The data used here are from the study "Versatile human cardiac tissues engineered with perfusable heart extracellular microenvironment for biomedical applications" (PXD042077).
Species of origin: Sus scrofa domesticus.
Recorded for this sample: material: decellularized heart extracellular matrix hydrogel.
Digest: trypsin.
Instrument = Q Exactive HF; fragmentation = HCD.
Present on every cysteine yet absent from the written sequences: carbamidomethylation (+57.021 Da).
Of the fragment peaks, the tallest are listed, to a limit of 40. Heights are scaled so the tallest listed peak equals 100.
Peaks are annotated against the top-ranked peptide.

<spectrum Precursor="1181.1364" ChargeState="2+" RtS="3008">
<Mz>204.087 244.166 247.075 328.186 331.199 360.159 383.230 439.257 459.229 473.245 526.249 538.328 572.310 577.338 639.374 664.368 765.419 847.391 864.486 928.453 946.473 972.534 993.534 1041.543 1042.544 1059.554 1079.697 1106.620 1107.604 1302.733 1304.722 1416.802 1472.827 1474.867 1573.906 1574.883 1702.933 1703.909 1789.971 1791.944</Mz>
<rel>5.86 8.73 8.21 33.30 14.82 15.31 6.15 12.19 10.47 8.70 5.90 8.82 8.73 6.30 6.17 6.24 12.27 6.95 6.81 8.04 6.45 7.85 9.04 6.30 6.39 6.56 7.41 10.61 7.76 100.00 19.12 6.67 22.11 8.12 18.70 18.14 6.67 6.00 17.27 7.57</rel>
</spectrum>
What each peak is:
mz,ion
244.166,y2
331.199,y3
577.338,y5
664.368,y6
765.419,y7
864.486,y8
993.534,y9
1106.620,y10
1302.733,y12
1472.827,y14
1573.906,y15
1702.933,y16
1789.971,y17
328.186,b3
459.229,b4
572.310,b5
946.473,b9
1059.554,b10
928.453,b9-H2O
1041.543,b10-H2O
247.075,int. DM
360.159,int. DML
439.257,int. PVIE
538.328,int. PVIEV
639.374,int. PVIEVT
1042.544,b10-H2O 13C
Sequence: LVDMLSETGLPVIEVTSFVSPK
Assignment confidence: very strong, 99%
Mods: none | Precursor mass error: +1.4 ppm | Bonds covered: 16 of 21 | Residues the ladder does not order: L1-D3, P11-V12, F18-V19, P21-K22